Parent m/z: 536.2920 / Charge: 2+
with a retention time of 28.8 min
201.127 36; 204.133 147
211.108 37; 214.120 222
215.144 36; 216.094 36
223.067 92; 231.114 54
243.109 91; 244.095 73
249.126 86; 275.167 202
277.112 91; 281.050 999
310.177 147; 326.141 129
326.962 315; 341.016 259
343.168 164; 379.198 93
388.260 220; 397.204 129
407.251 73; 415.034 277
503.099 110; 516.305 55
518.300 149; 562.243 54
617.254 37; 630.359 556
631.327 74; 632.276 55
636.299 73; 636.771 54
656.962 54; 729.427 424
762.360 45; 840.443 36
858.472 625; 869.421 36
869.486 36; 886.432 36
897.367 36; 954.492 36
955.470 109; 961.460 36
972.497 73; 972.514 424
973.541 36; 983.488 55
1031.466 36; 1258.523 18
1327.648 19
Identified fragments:
m/z 204.133: y2
m/z 275.167: y3
m/z 388.260: y4
m/z 516.305: y5
m/z 630.359: y6
m/z 729.427: y7
m/z 858.472: y8
m/z 972.514: y9
m/z 214.120: b2
m/z 343.168: b3
m/z 840.443: y8-H2O
m/z 954.492: y9-H2O
m/z 955.470: y9-NH3
m/z 326.141: b3-NH3
m/z 243.109: int NQ
m/z 244.095: int NE
Top candidate: VNEVNQLAGK (very strong)
Mods: none
Calculated monoisotopic mass: 1070.5720 Da
Precursor mass error: -2.4 ppm
Share of listed intensity explained: 47%
Bonds covered: 8 of 9
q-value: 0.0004
Observed mass: 1070.569 Da
Stretches of unproven order: G9-K10

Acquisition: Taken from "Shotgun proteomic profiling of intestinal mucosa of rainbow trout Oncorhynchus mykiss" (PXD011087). Sample source (organism): Oncorhynchus mykiss. Recorded for this sample: material: posterior intestinal mucosa; treatment: Yersinia ruckeri biotype 2 (A7959-11) bath exposure; time: 3 days post exposure; extract: FASP tryptic digest. Digestion of the proteins employed trypsin. Instrument: TripleTOF 5600.